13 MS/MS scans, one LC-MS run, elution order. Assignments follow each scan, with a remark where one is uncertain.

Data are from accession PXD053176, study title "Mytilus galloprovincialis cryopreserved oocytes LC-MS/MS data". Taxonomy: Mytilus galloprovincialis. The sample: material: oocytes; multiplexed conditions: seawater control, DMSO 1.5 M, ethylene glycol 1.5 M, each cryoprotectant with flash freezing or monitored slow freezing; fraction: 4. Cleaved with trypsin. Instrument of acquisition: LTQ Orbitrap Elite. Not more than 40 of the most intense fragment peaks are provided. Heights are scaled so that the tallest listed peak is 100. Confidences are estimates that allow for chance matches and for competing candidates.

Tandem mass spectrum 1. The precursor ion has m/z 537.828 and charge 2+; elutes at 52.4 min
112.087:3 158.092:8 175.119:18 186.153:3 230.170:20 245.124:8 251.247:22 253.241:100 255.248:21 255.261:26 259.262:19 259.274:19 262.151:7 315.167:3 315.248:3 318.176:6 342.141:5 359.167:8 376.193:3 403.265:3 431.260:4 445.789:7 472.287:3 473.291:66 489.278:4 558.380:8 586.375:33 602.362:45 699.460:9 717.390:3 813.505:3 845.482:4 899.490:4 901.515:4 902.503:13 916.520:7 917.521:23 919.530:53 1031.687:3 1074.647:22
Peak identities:
m/z 175.119: y1 +R
m/z 262.151: y2 +S
m/z 376.193: y3 +N
m/z 489.278: y4 +L
m/z 602.362: y5 +I
m/z 717.390: y6 +D
m/z 473.291: b2 +K(tmt)D
m/z 586.375: b3 +I
m/z 699.460: b4 +L
m/z 813.505: b5 +N
m/z 158.092: y1-NH3
m/z 245.124: y2-NH3
m/z 359.167: y3-NH3
m/z 558.380: a3
m/z 1074.647: p
m/z 315.167: int. LNS
m/z 112.087: imm. R-NH3
m/z 230.170: intact tag
Possible sequences:
  K(tmt)DILNSR [0.90]
  (tmt)-KDILNSR [0.05]
The peaks do not settle the modification site.
Modified residues: a TMT 6/10/11-plex tag on K1
Bond coverage: 6 of 6
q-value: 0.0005
Measured neutral mass: 1073.641 Da

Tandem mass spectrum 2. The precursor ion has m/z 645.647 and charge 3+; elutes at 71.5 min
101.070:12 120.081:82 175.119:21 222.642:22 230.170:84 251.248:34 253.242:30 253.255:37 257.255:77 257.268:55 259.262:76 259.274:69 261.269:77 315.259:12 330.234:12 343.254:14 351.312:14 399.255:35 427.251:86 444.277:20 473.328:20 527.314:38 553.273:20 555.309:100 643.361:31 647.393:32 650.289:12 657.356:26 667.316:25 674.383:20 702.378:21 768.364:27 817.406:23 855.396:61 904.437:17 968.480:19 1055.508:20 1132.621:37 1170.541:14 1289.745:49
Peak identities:
m/z 175.119: y1 +R
m/z 553.273: y4 +SYQ
m/z 667.316: y5 +N
m/z 768.364: y6 +T
m/z 855.396: y7 +S
m/z 968.480: y8 +L
m/z 1055.508: y9 +S
m/z 650.289: y5-NH3
m/z 427.251: b3-CH4SO
m/z 555.309: b4-CH4SO
m/z 702.378: b5-CH4SO
m/z 101.070: imm. Q
m/z 120.081: imm. F
m/z 230.170: intact tag
Possible sequences:
  (tmt)-M(ox)GGQFNSLSTNSYQR [0.99]
Modified residues: a TMT 6/10/11-plex tag on the N-terminus and oxidation on M1
Bond coverage: 7 of 14
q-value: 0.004
Taxon: Mytilus galloprovincialis
Measured neutral mass: 1933.919 Da
Cleavage: one end was not made by the enzyme

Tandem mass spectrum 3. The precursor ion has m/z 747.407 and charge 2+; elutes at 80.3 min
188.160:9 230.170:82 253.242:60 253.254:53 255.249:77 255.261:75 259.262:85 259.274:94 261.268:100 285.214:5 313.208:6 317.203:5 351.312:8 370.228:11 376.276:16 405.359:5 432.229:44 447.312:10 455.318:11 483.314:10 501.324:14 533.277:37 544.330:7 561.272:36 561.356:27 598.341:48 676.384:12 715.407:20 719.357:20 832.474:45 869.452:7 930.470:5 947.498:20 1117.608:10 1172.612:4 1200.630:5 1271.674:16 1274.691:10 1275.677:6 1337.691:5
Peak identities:
m/z 376.276: y1 +K(tmt)
m/z 447.312: y2 +A
m/z 561.356: y3 +N
m/z 676.384: y4 +D
m/z 832.474: y6 +GV
m/z 947.498: y7 +N(deam)
m/z 1117.608: y9 +GL
m/z 719.357: b5
m/z 544.330: y3-NH3
m/z 930.470: y7-NH3
m/z 370.228: b2-CH4SO
m/z 483.314: b3-CH4SO
m/z 598.341: b4-CH4SO
m/z 869.452: b7-CH4SO
m/z 715.407: p-CH4SO 2+
m/z 230.170: intact tag
Possible sequences:
  (tmt)-M(ox)GLN(deam)GVDNAK(tmt) [0.99]
Modified residues: a TMT 6/10/11-plex tag on the N-terminus, oxidation on M1, deamidation on N4 and a TMT 6/10/11-plex tag on K10
Bond coverage: 8 of 9
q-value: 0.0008
Taxon: Mytilus galloprovincialis
Measured neutral mass: 1492.799 Da

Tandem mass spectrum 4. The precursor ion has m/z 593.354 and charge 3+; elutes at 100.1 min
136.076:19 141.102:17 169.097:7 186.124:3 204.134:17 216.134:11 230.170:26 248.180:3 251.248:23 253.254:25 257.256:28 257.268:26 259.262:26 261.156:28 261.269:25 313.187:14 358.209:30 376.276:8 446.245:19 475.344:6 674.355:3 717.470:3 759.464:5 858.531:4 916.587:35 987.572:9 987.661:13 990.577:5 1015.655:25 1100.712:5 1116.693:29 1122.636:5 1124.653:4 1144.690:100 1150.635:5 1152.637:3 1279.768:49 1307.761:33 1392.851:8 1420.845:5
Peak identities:
m/z 376.276: y1 +K(tmt)
m/z 230.170: intact tag
Possible sequences:
  (tmt)-LRSTATQ(deam)VSDLK(tmt) [0.25]
  (tmt)-LRSTATQVSDLK(tmt) with an M+1 precursor [0.05]
Deamidation and a 13C precursor both add about 1 Da.
Measured neutral mass: 1777.040 Da

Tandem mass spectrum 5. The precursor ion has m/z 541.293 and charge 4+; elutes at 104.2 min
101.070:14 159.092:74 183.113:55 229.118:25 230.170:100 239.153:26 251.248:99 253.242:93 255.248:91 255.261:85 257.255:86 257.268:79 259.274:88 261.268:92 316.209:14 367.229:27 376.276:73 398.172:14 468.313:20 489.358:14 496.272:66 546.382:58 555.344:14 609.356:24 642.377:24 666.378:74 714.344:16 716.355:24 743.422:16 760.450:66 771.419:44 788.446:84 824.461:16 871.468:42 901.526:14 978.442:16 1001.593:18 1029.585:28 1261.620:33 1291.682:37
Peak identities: nothing assigned
Possible sequences: no reliable match
Measured neutral mass: 2161.143 Da

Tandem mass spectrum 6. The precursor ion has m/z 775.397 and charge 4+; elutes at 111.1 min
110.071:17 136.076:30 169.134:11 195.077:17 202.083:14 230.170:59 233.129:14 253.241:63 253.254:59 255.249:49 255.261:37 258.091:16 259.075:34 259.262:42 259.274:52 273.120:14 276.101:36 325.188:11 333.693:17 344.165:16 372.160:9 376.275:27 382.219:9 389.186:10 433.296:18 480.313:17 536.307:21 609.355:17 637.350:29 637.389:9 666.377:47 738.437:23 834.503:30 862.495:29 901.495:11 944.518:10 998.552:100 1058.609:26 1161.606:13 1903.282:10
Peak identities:
m/z 376.275: y1 +K(tmt)
m/z 536.307: y2 +C(cam)
m/z 637.350: y3 +T
m/z 944.518: y6 +GLH
m/z 480.313: b2 +(tmt)-IH
m/z 609.355: b3 +E
m/z 666.377: b4 +G
m/z 333.693: b4 2+
m/z 382.219: b5 2+ +P
m/z 862.495: b6 +V
m/z 834.503: a6
m/z 110.071: imm. H
m/z 136.076: imm. Y
m/z 230.170: intact tag
Possible sequences:
  (tmt)-IHEGPVLTISN(deam)AAYN(deam)NNDGLHTC(cam)K(tmt) [0.20]
  (tmt)-IHEGPVLTISN(deam)AAYNN(deam)NDGLHTC(cam)K(tmt) [0.15]
  (tmt)-IHEGPVLTISNAAYN(deam)N(deam)NDGLHTC(cam)K(tmt) [0.15]
  (tmt)-IHEGPVLTISN(deam)AAYNNN(deam)DGLHTC(cam)K(tmt) [0.10]
The peaks do not settle the modification site.
Measured neutral mass: 3097.559 Da

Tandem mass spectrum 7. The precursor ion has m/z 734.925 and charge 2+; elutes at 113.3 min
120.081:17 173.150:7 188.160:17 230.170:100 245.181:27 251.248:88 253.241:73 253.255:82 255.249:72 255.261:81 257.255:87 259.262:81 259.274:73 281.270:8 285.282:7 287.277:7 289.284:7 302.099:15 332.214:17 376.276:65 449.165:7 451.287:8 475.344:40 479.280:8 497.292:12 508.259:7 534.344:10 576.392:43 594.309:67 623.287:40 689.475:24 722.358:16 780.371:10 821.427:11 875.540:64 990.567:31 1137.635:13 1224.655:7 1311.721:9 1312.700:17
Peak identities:
m/z 376.276: y1 +K(tmt)
m/z 534.344: y3 +SA
m/z 508.259: b2 +(tmt)-YD
m/z 623.287: b3 +D
m/z 722.358: b4 +V
m/z 821.427: b5 +V
m/z 230.170: intact tag
Possible sequences:
  (tmt)-YDDVVLSAK(tmt) with an M+1 precursor [0.70]
Measured neutral mass: 1467.835 Da (M+1 peak)

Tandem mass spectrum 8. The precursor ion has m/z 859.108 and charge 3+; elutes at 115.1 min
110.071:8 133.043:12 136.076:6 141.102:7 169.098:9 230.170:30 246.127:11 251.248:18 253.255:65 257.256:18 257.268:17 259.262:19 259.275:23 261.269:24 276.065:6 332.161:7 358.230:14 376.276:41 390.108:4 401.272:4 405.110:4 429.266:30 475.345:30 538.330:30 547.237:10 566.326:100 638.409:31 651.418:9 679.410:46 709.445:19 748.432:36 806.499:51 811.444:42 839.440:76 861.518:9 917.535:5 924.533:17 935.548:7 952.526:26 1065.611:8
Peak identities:
m/z 376.276: y1 +K(tmt)
m/z 475.345: y2 +V
m/z 638.409: y3 +Y
m/z 709.445: y4 +A
m/z 806.499: y5 +P
m/z 935.548: y6 +E
m/z 358.230: b1 +(tmt)-Q
m/z 429.266: b2 +A
m/z 566.326: b3 +H
m/z 679.410: b4 +L
m/z 839.440: b5 +C(cam)
m/z 952.526: b6 +I
m/z 1065.611: b7 +L
m/z 917.535: y6-H2O
m/z 401.272: a2
m/z 538.330: a3
m/z 651.418: a4
m/z 811.444: a5
m/z 924.533: a6
m/z 141.102: int. PA-CO
m/z 169.098: int. PA
m/z 276.065: int. N(deam)C(cam)
m/z 332.161: int. PAY
m/z 390.108: int. NN(deam)C(cam)
m/z 405.110: int. C(cam)DE
m/z 110.071: imm. H
m/z 133.043: imm. C(cam)
m/z 136.076: imm. Y
m/z 230.170: intact tag
Possible sequences:
  (tmt)-QAHLC(cam)ILANN(deam)C(cam)DEPAYVK(tmt) [0.50]
  (tmt)-QAHLC(cam)ILAN(deam)NC(cam)DEPAYVK(tmt) [0.45]
The peaks do not settle the modification site.
Taxon: Mytilus galloprovincialis
Measured neutral mass: 2574.302 Da

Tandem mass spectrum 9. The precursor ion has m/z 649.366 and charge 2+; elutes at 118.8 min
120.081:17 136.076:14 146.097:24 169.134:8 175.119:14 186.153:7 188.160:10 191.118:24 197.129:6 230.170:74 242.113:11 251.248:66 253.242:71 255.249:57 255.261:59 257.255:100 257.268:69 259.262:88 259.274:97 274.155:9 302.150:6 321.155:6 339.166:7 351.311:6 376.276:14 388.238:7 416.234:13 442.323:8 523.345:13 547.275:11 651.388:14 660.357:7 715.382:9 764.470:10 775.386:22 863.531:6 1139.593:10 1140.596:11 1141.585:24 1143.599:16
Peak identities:
m/z 376.276: y1 +K(tmt)
m/z 523.345: y2 +F
m/z 416.234: b2 +(tmt)-GE
m/z 547.275: b3 +M
m/z 660.357: b4 +L
m/z 775.386: b5 +N(deam)
m/z 388.238: a2
m/z 120.081: imm. F
m/z 230.170: intact tag
Possible sequences:
  (tmt)-GEMLN(deam)FK(tmt) [0.75]
Measured neutral mass: 1296.717 Da

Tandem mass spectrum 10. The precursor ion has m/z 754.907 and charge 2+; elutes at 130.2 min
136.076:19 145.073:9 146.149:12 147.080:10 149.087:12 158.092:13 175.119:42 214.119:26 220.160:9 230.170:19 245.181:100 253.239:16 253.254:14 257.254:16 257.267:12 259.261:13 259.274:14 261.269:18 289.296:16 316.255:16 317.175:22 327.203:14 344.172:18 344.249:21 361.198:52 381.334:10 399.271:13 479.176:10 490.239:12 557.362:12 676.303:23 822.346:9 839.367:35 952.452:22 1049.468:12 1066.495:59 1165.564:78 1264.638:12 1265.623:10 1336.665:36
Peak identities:
m/z 175.119: y1 +R
m/z 361.198: y2 +W
m/z 490.239: y3 +E
m/z 676.303: y5 +GE
m/z 839.367: y6 +Y
m/z 952.452: y7 +I
m/z 1066.495: y8 +N
m/z 1165.564: y9 +V
m/z 158.092: y1-NH3
m/z 344.172: y2-NH3
m/z 822.346: y6-NH3
m/z 1049.468: y8-NH3
m/z 214.119: int. VN
m/z 327.203: int. VNI
m/z 479.176: int. YGEE
m/z 136.076: imm. Y
m/z 230.170: intact tag
Possible sequences:
  (tmt)-IVNIYGEEWR with an M+1 precursor [0.90]
Modified residues: a TMT 6/10/11-plex tag on the N-terminus
Bond coverage: 8 of 9
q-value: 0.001
Taxon: Mytilus galloprovincialis
Measured neutral mass: 1507.799 Da (M+1 peak)

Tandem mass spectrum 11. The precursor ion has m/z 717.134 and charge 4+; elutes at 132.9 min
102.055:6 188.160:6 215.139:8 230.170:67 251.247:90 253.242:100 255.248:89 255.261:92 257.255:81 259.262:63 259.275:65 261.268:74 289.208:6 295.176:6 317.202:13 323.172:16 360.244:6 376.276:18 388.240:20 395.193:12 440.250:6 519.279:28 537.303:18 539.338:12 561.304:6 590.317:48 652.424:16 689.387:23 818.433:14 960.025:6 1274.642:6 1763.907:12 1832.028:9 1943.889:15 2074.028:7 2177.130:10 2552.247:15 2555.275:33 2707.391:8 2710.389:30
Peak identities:
m/z 376.276: y1 +K(tmt)
m/z 539.338: y2 +Y
m/z 652.424: y3 +L
m/z 1832.028: y11
m/z 960.025: y12 2+ +S
m/z 2177.130: y14 +EE
m/z 317.202: b1 +(tmt)-S
m/z 388.240: b2 +A
m/z 519.279: b3 +M
m/z 590.317: b4 +A
m/z 689.387: b5 +V
m/z 818.433: b6 +E
m/z 289.208: a1
m/z 360.244: a2
m/z 102.055: imm. E
m/z 230.170: intact tag
Possible sequences:
  (tmt)-SAMAVEESSDEINK(tmt)EILYK(tmt) with a sodium ion in place of a proton (+21.982 Da) (unlocalised) [0.90]
Taxon: Mytilus galloprovincialis
Measured neutral mass: 2864.507 Da

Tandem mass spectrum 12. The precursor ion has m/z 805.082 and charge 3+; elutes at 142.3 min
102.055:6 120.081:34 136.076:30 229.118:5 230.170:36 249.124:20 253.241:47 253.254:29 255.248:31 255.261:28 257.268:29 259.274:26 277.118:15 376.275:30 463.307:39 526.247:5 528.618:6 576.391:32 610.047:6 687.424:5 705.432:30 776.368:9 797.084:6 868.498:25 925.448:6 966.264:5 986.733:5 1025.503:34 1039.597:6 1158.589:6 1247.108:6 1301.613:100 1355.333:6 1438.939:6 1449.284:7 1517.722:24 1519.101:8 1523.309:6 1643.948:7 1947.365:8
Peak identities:
m/z 376.275: y1 +K(tmt)
m/z 463.307: y2 +S
m/z 576.391: y3 +L
m/z 705.432: y4 +E
m/z 868.498: y5 +Y
m/z 277.118: b2 +FE
m/z 776.368: b7
m/z 1301.613: b12
m/z 687.424: y4-H2O
m/z 249.124: a2
m/z 229.118: int. ID
m/z 526.247: int. PAEID
m/z 102.055: imm. E
m/z 120.081: imm. F
m/z 136.076: imm. Y
m/z 230.170: intact tag
Possible sequences:
  FETGNARPAEIDMLYELSK(tmt) [0.90]
Modified residues: a TMT 6/10/11-plex tag on K19
Bond coverage: 8 of 18
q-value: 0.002
Taxon: Mytilus galloprovincialis
Measured neutral mass: 2412.224 Da

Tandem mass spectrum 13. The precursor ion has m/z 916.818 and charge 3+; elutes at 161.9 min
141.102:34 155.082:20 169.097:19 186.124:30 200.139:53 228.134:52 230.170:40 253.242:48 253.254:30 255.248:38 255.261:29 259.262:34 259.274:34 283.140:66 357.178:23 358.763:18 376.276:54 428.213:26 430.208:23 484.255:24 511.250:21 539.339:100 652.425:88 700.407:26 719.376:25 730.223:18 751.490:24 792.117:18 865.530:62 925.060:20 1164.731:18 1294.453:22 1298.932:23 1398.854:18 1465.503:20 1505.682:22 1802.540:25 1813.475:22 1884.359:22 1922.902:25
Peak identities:
m/z 376.276: y1 +K(tmt)
m/z 539.339: y2 +Y
m/z 652.425: y3 +I
m/z 751.490: y4 +V
m/z 865.530: y5 +N
m/z 228.134: b2 +NL
m/z 357.178: b3 +E
m/z 428.213: b4 +A
m/z 511.250: b5-H2O
m/z 200.139: a2
m/z 283.140: int. PAN
m/z 430.208: int. PANF
m/z 230.170: intact tag
Possible sequences:
  NLEATQIENNVEPANFVNVIYK(tmt) [0.90]
Modified residues: a TMT 6/10/11-plex tag on K22
Bond coverage: 8 of 21
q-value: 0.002
Measured neutral mass: 2747.432 Da